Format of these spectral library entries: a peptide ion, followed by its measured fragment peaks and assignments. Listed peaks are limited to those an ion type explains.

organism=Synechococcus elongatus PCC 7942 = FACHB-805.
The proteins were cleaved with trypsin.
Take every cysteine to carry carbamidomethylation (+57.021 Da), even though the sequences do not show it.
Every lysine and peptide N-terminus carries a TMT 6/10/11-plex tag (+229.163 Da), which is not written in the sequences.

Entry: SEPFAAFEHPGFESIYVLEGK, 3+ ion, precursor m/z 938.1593
110.0718 ... 100 [immonium H]
230.1706 ... 63 [intact tag]
433.2976 ... 45 [y_2]
1108.5518 ... 41 [b_8]
832.4402 ... 33 [b_6]
120.0812 ... 31 [immonium F]
675.4236 ... 27 [y_4]
446.2453 ... 26 [b_2]
761.4029 ... 20 [b_5]
562.3404 ... 19 [y_3]
774.4929 ... 18 [y_5]
376.2761 ... 17 [y_1]
979.5087 ... 16 [b_7]
155.0817 ... 13 [internal PG]
431.1931 ... 13 [internal PGFE]
1245.6110 ... 12 [b_9]
1567.8575 ... 12 [y_12]
690.3656 ... 10 [b_4]
302.1502 ... 9 [internal PGF]
1137.6714 ... 9 [y_8]
1080.5564 ... 8 [a_8]
623.3096 ... 8 [b_9^2]
518.2252 ... 8 [internal PGFES]
136.0760 ... 8 [immonium Y]
1217.6166 ... 7 [a_9]
418.2500 ... 6 [a_2]
317.2023 ... 6 [b_1]
872.9129 ... 6 [b_14-H2O^2]
Estimated probability: 0.99

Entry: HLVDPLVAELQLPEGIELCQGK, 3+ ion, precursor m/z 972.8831
230.1705 ... 100 [intact tag]
694.4088 ... 77 [b_4]
452.7765 ... 63 [b_6^2]
1359.7170 ... 58 [y_10]
502.3109 ... 48 [b_7^2]
396.2348 ... 40 [b_5^2]
376.2760 ... 37 [y_1]
110.0718 ... 37 [immonium H]
721.3870 ... 34 [y_4]
904.5462 ... 32 [b_6]
433.2975 ... 26 [y_2]
602.3500 ... 24 [b_9^2]
834.4713 ... 24 [y_5]
537.8298 ... 23 [b_8^2]
963.5153 ... 19 [y_6]
1003.6157 ... 18 [b_7]
284.1244 ... 18 [internal PEG]
1203.6962 ... 18 [b_9]
579.3821 ... 17 [b_3]
561.3564 ... 16 [y_3]
397.2085 ... 16 [internal LPEG]
480.3141 ... 15 [b_2]
347.7081 ... 15 [b_4^2]
1133.6182 ... 15 [y_8]
367.2297 ... 15 [b_1]
211.1443 ... 14 [internal PL]
183.1494 ... 14 [internal PL-CO]
227.1028 ... 13 [internal PE]
201.0873 ... 12 [internal AE]
171.1128 ... 11 [internal VA]
242.1501 ... 11 [internal LQ]
425.2389 ... 11 [internal LVDP]
1074.6566 ... 10 [b_8]
300.1557 ... 9 [internal VAE]
310.2133 ... 9 [internal PLV]
526.2497 ... 9 [internal PEGIE]
143.1181 ... 9 [internal VA-CO]
186.0876 ... 7 [internal QG]
Estimated probability: 0.99

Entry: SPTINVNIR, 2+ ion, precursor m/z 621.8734
230.1703 ... 100 [intact tag]
926.5417 ... 27 [y_8]
175.1190 ... 25 [y_1]
317.2022 ... 18 [b_1]
742.4296 ... 15 [b_5]
289.2073 ... 14 [a_1]
515.3029 ... 9 [b_3]
628.3868 ... 7 [b_4]
841.4968 ... 6 [b_6]
955.5432 ... 5 [b_7]
158.0923 ... 5 [y_1-NH3]
612.8674 ... 5 [parent-H2O^2]
829.4877 ... 4 [y_7]
271.1761 ... 4 [y_2-NH3]
288.2026 ... 3 [y_2]
615.3582 ... 3 [y_5]
385.2188 ... 3 [y_3-NH3]
402.2459 ... 2 [y_3]
497.2918 ... 2 [b_3-H2O]
525.3048 ... 2 [internal PTINV]
426.2346 ... 2 [internal PTIN]
598.3292 ... 2 [y_5-NH3]
728.4415 ... 2 [y_6]
328.1623 ... 2 [internal NVN]
501.3155 ... 2 [y_4]
112.0874 ... 2 [immonium R-NH3]
Estimated probability: 0.99